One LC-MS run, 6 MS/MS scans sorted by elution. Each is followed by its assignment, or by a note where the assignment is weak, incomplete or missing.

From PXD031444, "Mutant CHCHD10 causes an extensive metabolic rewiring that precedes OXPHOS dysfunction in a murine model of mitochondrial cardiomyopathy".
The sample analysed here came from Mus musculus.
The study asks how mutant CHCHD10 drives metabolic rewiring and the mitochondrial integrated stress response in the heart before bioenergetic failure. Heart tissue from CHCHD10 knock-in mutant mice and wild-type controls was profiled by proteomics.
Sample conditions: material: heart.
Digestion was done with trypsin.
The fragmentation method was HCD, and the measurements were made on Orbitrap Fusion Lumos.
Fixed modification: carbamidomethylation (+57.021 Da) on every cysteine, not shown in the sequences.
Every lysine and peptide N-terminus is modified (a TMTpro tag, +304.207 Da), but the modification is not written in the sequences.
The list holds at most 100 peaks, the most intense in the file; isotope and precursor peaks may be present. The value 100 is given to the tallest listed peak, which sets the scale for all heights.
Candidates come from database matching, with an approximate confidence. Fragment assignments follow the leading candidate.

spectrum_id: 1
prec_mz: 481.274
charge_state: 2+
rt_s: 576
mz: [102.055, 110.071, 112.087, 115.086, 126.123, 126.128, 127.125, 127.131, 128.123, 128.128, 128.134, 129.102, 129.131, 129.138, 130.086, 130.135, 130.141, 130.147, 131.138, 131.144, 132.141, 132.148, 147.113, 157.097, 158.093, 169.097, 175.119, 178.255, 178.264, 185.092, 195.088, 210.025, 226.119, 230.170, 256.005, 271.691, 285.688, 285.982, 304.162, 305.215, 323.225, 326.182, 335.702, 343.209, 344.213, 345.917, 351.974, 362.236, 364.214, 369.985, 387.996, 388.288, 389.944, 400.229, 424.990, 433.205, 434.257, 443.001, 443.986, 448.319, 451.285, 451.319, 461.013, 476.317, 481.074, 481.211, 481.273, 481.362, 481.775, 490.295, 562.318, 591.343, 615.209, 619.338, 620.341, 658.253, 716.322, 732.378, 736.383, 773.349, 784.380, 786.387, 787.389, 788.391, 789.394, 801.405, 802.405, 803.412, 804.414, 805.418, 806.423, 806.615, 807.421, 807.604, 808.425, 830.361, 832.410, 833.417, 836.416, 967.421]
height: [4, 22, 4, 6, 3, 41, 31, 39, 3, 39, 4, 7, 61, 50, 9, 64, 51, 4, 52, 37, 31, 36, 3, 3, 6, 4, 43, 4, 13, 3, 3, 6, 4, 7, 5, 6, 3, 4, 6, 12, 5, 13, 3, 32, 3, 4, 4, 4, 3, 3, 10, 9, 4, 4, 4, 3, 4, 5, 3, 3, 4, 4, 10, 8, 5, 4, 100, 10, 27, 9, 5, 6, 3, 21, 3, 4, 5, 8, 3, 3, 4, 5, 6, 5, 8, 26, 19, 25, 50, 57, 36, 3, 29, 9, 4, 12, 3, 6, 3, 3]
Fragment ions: -
Rank 1: not identified

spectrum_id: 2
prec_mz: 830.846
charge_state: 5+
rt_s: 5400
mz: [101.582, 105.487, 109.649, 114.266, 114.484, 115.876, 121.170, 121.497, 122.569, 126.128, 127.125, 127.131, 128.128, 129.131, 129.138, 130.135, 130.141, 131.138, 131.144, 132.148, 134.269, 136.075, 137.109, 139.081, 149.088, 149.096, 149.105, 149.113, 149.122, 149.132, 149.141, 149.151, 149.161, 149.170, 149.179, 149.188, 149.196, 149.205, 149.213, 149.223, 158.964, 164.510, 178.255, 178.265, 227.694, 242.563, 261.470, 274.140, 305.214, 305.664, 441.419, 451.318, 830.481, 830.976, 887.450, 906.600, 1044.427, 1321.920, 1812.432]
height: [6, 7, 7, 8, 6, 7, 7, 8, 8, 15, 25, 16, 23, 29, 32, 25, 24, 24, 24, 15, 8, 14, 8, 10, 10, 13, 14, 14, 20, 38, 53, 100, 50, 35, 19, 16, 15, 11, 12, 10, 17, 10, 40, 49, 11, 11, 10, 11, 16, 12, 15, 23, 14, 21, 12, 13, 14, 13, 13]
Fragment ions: -
Rank 1: unidentified

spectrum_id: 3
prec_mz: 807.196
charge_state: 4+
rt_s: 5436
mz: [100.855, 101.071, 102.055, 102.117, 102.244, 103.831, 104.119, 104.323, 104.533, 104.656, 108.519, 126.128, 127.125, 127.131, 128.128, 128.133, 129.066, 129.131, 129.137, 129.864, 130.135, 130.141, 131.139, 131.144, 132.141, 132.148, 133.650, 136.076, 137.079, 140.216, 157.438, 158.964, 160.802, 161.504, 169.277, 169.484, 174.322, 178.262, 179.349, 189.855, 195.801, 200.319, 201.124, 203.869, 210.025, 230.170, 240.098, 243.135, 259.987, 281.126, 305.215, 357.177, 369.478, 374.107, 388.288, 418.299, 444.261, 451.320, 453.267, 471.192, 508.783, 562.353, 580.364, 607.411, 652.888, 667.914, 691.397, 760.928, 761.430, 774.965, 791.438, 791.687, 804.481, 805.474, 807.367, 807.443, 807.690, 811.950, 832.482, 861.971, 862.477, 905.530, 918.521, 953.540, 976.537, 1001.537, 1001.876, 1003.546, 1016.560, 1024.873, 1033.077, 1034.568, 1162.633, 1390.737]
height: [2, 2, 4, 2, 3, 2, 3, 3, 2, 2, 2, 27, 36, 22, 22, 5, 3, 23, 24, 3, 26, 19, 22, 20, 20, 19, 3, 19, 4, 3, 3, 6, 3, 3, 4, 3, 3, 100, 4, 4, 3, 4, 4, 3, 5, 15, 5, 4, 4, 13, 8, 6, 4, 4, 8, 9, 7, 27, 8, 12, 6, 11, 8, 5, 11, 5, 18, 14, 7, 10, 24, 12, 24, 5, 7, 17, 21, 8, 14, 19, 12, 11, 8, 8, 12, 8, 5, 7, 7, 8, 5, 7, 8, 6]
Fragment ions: -
Rank 1: unknown

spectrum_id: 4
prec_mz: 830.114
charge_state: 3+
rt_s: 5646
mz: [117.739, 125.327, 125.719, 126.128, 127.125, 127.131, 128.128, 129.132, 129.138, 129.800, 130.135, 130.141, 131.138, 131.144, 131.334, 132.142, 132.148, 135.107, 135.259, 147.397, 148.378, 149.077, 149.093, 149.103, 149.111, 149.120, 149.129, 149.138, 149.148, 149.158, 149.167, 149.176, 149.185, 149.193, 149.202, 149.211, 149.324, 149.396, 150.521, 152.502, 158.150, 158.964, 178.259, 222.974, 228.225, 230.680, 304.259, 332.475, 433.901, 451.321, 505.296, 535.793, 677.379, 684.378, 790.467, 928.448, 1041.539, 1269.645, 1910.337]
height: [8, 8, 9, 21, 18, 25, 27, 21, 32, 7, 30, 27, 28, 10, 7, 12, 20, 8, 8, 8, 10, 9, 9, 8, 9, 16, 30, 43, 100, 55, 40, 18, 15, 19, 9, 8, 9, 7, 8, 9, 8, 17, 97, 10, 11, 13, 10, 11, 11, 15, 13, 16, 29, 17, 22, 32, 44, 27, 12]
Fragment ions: 684.378 is y6, 928.448 is y8, 1041.539 is y9, 1269.645 is y11, 677.379 is b4, 790.467 is b5, 126.128 is reporter ion, 127.125 is reporter ion, 127.131 is reporter ion, 128.128 is reporter ion, 129.132 is reporter ion, 129.138 is reporter ion, 130.135 is reporter ion, 130.141 is reporter ion, 131.138 is reporter ion, 131.144 is reporter ion, 132.142 is reporter ion, 132.148 is reporter ion
Rank 1: SPTSINTTLDILEDTTLGHR (90%)
Elemental formula: C100[13C]7H179N27[15N]2O38
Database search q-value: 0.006
Protein's organism: Mus musculus

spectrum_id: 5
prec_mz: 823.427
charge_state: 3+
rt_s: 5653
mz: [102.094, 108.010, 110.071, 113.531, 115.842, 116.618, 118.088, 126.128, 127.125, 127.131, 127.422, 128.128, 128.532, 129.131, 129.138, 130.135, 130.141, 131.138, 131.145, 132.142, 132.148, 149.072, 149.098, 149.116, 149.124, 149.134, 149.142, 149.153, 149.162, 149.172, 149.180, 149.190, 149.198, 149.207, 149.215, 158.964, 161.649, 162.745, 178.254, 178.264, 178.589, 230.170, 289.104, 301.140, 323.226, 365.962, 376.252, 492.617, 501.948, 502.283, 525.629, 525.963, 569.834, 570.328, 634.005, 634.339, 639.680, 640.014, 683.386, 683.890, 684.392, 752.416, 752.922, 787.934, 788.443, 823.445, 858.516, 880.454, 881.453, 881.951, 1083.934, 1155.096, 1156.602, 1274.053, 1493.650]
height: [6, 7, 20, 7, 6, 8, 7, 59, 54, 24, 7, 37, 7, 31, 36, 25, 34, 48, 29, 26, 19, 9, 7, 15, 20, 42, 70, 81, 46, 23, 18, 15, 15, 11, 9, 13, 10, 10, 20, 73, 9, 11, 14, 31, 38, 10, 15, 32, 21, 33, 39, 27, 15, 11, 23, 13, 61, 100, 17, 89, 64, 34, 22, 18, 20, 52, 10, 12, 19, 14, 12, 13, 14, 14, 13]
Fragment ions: -
Rank 1: unknown

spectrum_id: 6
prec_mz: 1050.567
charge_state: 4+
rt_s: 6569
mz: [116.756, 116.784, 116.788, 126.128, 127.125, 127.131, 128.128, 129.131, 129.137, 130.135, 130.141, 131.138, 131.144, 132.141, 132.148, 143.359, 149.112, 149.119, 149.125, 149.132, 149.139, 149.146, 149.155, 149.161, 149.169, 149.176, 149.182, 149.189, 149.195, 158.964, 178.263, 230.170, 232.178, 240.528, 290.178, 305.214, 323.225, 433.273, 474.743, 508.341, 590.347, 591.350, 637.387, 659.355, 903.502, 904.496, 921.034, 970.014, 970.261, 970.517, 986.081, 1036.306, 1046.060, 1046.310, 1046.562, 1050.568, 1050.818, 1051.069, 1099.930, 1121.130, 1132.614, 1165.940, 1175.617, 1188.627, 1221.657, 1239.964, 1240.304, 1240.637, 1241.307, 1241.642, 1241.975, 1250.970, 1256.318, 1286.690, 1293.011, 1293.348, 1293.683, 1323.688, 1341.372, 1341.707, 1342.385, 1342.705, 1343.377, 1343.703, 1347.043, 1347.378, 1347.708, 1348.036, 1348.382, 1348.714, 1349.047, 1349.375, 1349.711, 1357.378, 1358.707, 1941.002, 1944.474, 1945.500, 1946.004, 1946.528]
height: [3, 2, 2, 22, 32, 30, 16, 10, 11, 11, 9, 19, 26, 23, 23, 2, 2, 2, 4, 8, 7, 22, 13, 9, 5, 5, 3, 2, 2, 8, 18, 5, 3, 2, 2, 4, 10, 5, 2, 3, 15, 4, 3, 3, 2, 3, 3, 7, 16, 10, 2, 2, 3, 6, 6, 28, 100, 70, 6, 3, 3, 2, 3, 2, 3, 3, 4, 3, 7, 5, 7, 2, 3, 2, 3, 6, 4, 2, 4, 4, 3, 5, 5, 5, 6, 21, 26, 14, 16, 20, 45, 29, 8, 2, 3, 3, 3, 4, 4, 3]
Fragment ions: -
Rank 1: unassigned